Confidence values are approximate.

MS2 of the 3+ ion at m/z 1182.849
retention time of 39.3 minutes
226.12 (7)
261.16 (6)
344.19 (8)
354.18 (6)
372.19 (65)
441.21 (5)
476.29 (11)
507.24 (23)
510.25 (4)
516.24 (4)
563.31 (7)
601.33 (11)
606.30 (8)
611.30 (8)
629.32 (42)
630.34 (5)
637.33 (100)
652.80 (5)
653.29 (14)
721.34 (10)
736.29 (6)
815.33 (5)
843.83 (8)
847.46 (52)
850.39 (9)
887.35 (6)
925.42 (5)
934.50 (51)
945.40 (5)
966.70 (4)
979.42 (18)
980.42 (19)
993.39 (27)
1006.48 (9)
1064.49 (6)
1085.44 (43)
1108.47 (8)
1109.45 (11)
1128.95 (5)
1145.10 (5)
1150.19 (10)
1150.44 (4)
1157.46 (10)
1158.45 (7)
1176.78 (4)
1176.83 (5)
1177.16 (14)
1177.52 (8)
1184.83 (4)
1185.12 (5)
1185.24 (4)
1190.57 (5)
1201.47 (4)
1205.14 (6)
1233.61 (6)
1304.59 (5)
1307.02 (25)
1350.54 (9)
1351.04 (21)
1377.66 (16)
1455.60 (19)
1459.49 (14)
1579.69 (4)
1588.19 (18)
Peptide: ATAQPPAPLSPDSGSPSPDSGSAS(ph)PVEEEDVGSSEK
Assignment confidence: strong
Also possible: ATAQPPAPLSPDSGSPSPDSGS(ph)ASPVEEEDVGSSEK, very weak
These differ only in where the modification sits.
Modifications: phosphorylation on S24
Formula: C143H225N38O65P
Intensity explained: 74%
Backbone bonds with an ion: 19 of 35
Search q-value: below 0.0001
Observed mass: 3545.525 Da
Residues whose order the peaks leave open: A1-Q4, P5-A7, P8-L9, P11-S13, P16-S17, P18-D19, S22-A23, P25-V26, G32-K36
Fragment ions, assuming the first:
226.12	b3-H2O
344.19	a4
354.18	b4-H2O
372.19	b4
507.24	y5
563.31	int(PPAPLS)
606.30	y6
637.33	b7
652.80	y12(2+)
721.34	y7
736.29	y13(2+)
815.33	y15(2+)
843.83	y16(2+)
847.46	b9
850.39	y8
887.35	y17(2+)
934.50	b10
979.42	y9
980.42	y9 isotope
993.39	y19(2+)
1085.44	y21(2+)
1108.47	y10
1128.95	y22(2+)
1150.19	precursor-H3PO4(3+)
1157.46	y23(2+)
1176.83	precursor-H2O(3+)
1177.16	precursor-NH3(3+)
1233.61	b13
1304.59	y12
1307.02	y26(2+)
1350.54	y27(2+)
1351.04	y27(2+) isotope
1377.66	b15
1455.60	y29(2+)
1588.19	y32(2+)

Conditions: Sampled organism(s): Homo sapiens. Protein digestion was performed with trypsin. Mass spectrometer used: autoflex.